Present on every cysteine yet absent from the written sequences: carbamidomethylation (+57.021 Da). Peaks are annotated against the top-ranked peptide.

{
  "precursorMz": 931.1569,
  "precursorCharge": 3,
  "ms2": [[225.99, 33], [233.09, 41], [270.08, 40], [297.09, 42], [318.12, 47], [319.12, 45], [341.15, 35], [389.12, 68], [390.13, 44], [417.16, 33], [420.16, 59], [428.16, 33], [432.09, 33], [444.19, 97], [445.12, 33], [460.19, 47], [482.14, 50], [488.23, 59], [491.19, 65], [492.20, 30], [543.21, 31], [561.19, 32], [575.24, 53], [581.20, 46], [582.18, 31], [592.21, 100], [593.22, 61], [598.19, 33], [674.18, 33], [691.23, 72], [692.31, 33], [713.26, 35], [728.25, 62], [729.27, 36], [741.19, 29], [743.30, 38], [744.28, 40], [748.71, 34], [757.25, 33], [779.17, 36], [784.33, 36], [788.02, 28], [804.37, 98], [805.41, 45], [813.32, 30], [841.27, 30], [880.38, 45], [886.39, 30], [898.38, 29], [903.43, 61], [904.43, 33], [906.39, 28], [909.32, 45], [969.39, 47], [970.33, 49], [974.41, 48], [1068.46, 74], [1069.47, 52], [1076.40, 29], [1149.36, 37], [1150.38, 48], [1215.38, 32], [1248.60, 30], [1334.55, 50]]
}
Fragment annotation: 270.08 -> b3, 319.12 -> y3, 417.16 -> b4, 420.16 -> y4, 488.23 -> b5, 491.19 -> y5, 592.21 -> y6, 691.23 -> y7, 692.31 -> y7 isotope, 713.26 -> b7, 784.33 -> b8, 804.37 -> y8, 805.41 -> y8 isotope, 813.32 -> a9, 841.27 -> b9, 880.38 -> b10-H2O, 886.39 -> y9-NH3, 898.38 -> b10, 903.43 -> y9, 904.43 -> y9 isotope, 909.32 -> b19++, 969.39 -> b11, 974.41 -> y10, 1068.46 -> b12, 1069.47 -> b12 isotope, 1334.55 -> y14
Top hit: VGLFAPQAGGAVM[+15.9949]IESGDTAVLVTATTAK, 99%
Mods: oxidation on M13
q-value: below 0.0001
Precursor neutral mass: 2790.449 Da

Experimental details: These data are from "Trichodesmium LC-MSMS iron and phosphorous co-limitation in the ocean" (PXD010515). The sample originates from Trichodesmium erythraeum IMS101. The sample: strain: IMS101. Proteolytic enzyme: trypsin. What were the spectra measured on? Orbitrap Fusion. MS2 resolution: low (0.5 m/z tolerance).